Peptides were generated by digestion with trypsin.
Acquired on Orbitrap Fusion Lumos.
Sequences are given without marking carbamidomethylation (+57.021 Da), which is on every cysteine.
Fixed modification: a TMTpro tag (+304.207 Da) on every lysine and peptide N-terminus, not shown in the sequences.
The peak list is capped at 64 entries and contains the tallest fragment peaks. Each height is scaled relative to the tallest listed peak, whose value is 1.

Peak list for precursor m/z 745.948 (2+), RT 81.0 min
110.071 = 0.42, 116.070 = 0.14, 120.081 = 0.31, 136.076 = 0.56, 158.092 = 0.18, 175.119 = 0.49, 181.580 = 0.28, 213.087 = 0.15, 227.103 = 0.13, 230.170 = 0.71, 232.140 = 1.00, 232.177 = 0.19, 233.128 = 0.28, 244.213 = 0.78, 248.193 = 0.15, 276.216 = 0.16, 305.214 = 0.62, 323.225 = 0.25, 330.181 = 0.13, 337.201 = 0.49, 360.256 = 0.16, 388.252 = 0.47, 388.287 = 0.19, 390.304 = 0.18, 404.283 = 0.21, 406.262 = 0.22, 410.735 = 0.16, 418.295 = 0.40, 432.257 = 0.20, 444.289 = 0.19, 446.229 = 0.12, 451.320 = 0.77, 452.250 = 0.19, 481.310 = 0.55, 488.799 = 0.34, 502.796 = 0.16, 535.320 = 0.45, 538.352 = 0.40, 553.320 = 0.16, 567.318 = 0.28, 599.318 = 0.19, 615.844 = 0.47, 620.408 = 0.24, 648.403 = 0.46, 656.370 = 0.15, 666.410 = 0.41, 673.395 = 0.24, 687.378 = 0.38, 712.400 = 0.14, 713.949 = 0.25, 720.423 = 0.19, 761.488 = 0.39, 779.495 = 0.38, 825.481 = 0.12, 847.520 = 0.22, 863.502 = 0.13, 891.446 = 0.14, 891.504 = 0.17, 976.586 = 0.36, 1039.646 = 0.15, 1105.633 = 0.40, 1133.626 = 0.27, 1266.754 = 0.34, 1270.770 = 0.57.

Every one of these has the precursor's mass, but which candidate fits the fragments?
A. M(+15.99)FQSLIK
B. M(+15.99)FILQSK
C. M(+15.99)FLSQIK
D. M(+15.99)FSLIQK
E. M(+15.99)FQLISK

M(+15.99)FILQSK, listed as B. b and y ions matched in the spectrum: 4 for A, 9 for B, 6 for C, 4 for D and 5 for E.

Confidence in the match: 0.99
Peak assignments: 451.32 y1 +K; 538.35 y2 +S; 666.41 y3 +Q; 779.50 y4 +L; 1039.65 y6 +FI; 452.25 b1 +M(+15.99); 599.32 b2 +F; 712.40 b3 +I; 825.48 b4 +L; 648.40 y3-H2O; 761.49 y4-H2O; 535.32 b2-CH4SO; 713.95 precursor-CH4SO++; 120.08 immonium F; 305.21 cleaved tag